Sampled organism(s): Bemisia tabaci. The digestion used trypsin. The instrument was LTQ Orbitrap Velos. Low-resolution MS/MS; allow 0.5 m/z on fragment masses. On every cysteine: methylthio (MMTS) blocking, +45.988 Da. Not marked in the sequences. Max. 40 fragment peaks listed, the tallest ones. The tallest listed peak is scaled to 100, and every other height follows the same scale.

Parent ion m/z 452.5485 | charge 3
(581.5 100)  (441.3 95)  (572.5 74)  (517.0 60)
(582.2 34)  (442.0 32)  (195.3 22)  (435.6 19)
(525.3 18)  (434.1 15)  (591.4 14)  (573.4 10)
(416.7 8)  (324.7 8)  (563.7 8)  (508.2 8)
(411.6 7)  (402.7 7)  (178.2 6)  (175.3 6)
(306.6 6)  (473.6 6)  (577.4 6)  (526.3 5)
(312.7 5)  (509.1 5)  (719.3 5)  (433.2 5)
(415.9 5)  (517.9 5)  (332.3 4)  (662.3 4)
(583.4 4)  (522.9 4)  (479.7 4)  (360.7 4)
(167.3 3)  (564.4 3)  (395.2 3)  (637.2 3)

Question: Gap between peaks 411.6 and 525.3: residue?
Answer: The separation is 113.7, consistent with asparagine (N) at residue mass 114.0.

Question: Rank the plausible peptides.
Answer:
  GHEGQQGHNVHR - almost certain, 99%

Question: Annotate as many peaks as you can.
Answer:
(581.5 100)[y10^2]  (441.3 95)[unassigned]  (572.5 74)[y10-H2O^2]  (517.0 60)[y9^2]
(582.2 34)[unassigned]  (442.0 32)[unassigned]  (195.3 22)[b2]  (435.6 19)[unassigned]
(525.3 18)[y4]  (434.1 15)[unassigned]  (591.4 14)[b11^2]  (573.4 10)[unassigned]
(416.7 8)[b8^2]  (324.7 8)[unassigned]  (563.7 8)[unassigned]  (508.2 8)[unassigned]
(411.6 7)[y3]  (402.7 7)[unassigned]  (178.2 6)[unassigned]  (175.3 6)[y1]
(306.6 6)[unassigned]  (473.6 6)[b9^2]  (577.4 6)[unassigned]  (526.3 5)[y4+i]
(312.7 5)[unassigned]  (509.1 5)[unassigned]  (719.3 5)[unassigned]  (433.2 5)[unassigned]
(415.9 5)[unassigned]  (517.9 5)[unassigned]  (332.3 4)[unassigned]  (662.3 4)[unassigned]
(583.4 4)[unassigned]  (522.9 4)[b10^2]  (479.7 4)[unassigned]  (360.7 4)[unassigned]
(167.3 3)[a2]  (564.4 3)[unassigned]  (395.2 3)[unassigned]  (637.2 3)[unassigned]

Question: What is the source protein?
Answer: Uncharacterized protein (BEMITA_LOCUS13451, A0A9P0AID0), residues 136 to 147.

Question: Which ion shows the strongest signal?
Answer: m/z 581.5: y10^2, the last 10 residues (EGQQGHNVHR), charge 2+.

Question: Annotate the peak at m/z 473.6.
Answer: That's b9^2 at m/z 473.6, in other words the first 9 residues (GHEGQQGHN), charge 2+.